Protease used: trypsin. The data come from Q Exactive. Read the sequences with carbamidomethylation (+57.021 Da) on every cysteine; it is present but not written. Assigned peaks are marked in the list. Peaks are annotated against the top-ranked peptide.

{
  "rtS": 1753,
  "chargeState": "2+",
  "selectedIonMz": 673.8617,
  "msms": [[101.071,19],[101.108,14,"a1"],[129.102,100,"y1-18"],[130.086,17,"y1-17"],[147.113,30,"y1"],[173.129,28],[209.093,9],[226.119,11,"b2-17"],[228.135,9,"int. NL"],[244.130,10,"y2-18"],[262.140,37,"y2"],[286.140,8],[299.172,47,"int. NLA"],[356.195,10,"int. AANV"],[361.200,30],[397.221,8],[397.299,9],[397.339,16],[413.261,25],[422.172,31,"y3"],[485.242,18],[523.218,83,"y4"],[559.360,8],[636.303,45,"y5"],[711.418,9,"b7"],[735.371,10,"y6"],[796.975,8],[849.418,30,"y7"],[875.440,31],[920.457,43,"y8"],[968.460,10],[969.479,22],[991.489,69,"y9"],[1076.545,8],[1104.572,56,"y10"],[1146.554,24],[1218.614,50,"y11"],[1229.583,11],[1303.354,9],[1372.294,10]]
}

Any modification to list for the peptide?
No modification to report.

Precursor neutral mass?
The m/z less the proton mass (1.00728), all multiplied by 2, is 1345.709 Da.

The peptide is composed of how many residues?
It has 12 residues.

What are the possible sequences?
* KNLAANVITCDK - high, 99%